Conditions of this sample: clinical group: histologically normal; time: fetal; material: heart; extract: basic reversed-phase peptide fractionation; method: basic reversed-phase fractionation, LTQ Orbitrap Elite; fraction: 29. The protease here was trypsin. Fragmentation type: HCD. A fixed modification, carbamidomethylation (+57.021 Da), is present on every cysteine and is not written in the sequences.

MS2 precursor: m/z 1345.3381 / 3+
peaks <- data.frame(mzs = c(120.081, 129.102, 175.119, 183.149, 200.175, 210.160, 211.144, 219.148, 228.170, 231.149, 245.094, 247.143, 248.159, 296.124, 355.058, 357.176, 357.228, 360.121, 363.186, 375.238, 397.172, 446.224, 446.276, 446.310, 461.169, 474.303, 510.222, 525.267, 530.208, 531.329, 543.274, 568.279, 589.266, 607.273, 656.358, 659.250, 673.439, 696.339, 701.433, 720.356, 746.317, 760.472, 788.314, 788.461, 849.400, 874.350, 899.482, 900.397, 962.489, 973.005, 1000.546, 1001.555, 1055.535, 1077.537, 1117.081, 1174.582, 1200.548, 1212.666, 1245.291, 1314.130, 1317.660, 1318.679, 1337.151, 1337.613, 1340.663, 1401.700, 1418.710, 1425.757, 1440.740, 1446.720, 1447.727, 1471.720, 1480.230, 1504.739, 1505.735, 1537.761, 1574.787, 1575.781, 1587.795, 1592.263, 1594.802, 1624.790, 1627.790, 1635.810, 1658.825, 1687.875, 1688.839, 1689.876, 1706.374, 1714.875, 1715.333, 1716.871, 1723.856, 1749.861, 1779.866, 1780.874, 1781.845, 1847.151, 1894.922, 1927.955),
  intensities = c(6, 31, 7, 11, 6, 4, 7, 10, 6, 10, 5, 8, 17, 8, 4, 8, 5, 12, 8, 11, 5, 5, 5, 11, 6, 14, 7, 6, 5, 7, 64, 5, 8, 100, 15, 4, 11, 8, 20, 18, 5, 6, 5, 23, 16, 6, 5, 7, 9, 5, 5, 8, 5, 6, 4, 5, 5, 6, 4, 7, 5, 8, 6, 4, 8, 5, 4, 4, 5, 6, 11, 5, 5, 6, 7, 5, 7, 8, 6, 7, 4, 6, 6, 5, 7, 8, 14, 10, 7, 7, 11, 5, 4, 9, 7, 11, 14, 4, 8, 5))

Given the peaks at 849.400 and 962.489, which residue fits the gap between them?
Subtraction gives 113.089, which matches the residue mass of leucine or isoleucine (L/I) (113.084).

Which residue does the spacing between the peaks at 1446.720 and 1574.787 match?
The gap equals 128.067 and corresponds to glutamine (Q), which has a residue mass of 128.059.

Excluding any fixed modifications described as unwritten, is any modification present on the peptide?
Modified: yes (oxidation on M33).

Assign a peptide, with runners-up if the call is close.
1) KVFVGGLSPDTSEEQIKEYFGAFGEIENIELPM[Oxidation]DTK | 0.99

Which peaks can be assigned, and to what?
120.08: imm F; 129.10: y1-H2O; 200.18: a2; 210.16: b2-H2O; 211.14: b2-NH3; 219.15: int VF-CO; 228.17: b2; 245.09: int PM[Oxidation]; 247.14: int VF; 248.16: y2; 357.18: int IEN; 357.23: b3-H2O; 360.12: int PM[Oxidation]D; 363.19: y3; 375.24: b3; 446.22: y4-CH4SO; 446.31: a4; 461.17: int PM[Oxidation]DT; 474.30: b4; 510.22: y4; 530.21: int PDTSE; 531.33: b5; 543.27: y5-CH4SO; 568.28: int KEYF; 589.27: y5-H2O; 607.27: y5; 656.36: y6-CH4SO; 659.25: int PDTSEE; 673.44: a7; 701.43: b7; 720.36: y6; 760.47: a8; 788.46: b8; 849.40: y7; 899.48: b17-H2O++; 962.49: y8; 973.01: b18++; 1000.55: b10; 1317.66: b13; 1318.68: y11; 1418.71: a14; 1446.72: b14; 1447.73: y12; 1504.74: y13; 1505.74: y13 isotope; 1574.79: b15; 1575.78: b15 isotope; 1587.80: y14-CH4SO; 1658.83: y15-CH4SO; 1687.88: b16; 1715.33: y30-NH3++; 1779.87: y16; 1780.87: y16 isotope; 1894.92: y34-H2O++; 1927.96: b18-NH3

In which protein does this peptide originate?
Heterogeneous nuclear ribonucleoprotein D-like (HNRNPDL, O14979), residues 234 to 269.